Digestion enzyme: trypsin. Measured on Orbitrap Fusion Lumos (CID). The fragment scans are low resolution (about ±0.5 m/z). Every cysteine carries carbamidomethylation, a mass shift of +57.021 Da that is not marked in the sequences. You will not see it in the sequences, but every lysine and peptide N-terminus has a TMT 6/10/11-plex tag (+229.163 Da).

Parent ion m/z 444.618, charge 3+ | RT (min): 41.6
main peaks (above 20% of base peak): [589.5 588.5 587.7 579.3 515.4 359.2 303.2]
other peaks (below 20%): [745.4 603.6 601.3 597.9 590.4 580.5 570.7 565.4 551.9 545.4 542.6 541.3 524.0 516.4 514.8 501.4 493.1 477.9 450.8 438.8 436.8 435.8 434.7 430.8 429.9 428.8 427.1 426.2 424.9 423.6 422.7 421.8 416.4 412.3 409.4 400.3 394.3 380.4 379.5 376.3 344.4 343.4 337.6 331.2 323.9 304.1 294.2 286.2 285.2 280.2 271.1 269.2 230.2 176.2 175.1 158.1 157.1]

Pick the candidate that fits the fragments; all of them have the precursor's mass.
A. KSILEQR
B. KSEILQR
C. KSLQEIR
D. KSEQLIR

Best fit: A
b and y ion matches: 11 for A, 9 for B, 8 for C and 6 for D.

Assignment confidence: fairly high
Identified fragments:
y1	175.1
y2	303.2
y4	545.4
y6	745.4
b1	587.7
b1^2	294.2
b3^2	394.3
b4^2	450.8
b5^2	515.4
b6^2	579.3
y2-NH3	286.2
parent-H2O^3	438.8